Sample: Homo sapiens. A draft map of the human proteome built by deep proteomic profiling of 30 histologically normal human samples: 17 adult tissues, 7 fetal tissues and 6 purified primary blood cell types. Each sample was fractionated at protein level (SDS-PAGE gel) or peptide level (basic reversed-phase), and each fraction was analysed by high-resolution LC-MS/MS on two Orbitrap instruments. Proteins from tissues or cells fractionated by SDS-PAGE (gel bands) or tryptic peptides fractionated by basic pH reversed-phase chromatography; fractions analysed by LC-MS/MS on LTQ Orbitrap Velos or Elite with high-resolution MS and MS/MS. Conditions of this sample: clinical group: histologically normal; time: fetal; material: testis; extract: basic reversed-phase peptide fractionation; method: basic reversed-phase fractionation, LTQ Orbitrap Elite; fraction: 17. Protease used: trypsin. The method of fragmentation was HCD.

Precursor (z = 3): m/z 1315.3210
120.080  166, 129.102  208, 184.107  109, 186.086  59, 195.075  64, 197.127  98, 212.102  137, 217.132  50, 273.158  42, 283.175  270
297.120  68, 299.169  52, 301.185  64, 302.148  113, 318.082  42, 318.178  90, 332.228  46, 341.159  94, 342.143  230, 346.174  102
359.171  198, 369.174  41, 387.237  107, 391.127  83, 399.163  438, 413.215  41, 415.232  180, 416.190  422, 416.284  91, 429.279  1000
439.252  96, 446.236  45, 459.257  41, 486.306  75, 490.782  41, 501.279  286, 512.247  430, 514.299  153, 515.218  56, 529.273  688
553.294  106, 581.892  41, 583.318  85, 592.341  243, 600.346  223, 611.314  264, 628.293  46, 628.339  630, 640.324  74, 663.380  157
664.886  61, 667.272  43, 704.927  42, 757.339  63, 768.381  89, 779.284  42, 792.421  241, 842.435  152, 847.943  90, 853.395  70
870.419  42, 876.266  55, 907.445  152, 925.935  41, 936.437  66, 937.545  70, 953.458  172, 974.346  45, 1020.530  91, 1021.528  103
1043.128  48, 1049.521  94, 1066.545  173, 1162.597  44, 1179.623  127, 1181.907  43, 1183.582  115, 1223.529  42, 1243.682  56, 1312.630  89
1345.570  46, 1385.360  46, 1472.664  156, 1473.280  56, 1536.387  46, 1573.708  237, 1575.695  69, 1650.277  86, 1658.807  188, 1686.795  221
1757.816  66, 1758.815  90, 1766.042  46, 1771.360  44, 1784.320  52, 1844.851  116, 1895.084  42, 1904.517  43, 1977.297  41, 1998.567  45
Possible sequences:
* NPFGLVPVLENSQGQLIYESAITC(cam)EYLDEAYPGKK selected as M+1 (prob. 0.30)
* NPFGLVPVLEN(deam)SQGQLIYESAITC(cam)EYLDEAYPGKK (prob. 0.25)
* NPFGLVPVLENSQ(deam)GQLIYESAITC(cam)EYLDEAYPGKK (prob. 0.20)
* NPFGLVPVLENSQGQ(deam)LIYESAITC(cam)EYLDEAYPGKK (prob. 0.15)
Source protein: Glutathione S-transferase omega-1 (GSTO1, P78417)
Organism: Homo sapiens
Measured neutral mass: 3942.941 Da (M+1 peak)
Annotation (first sequence): 332.228 y3, 429.279 y4, 592.341 y5, 663.380 y6, 792.421 y7, 907.445 y8, 1020.530 y9, 1183.582 y10, 1312.630 y11, 1472.664 y12, 1573.708 y13, 1686.795 y14, 1757.816 y15, 1844.851 y16, 212.102 b2, 359.171 b3, 416.190 b4, 529.273 b5, 628.339 b6, 937.545 b9, 129.102 y1-H2O, 870.419 y15-H2O++, 195.075 b2-NH3, 341.159 b3-H2O, 342.143 b3-NH3, 399.163 b4-NH3, 512.247 b5-NH3, 611.314 b6-NH3, 184.107 a2, 501.279 a5, 600.346 a6, 186.086 int QG, 197.127 int VP, 283.175 int PGK, 299.169 int GQL, 302.148 int PFG, 318.178 int FGL, 391.127 int TC(cam)E, 415.232 int PFGL, 439.252 int PVLE, 446.236 int YPGK, 514.299 int PFGLV, 553.294 int PVLEN, 640.324 int PVLENS, 120.080 imm F, 1021.528 y9 M+1, 1758.815 y15 M+1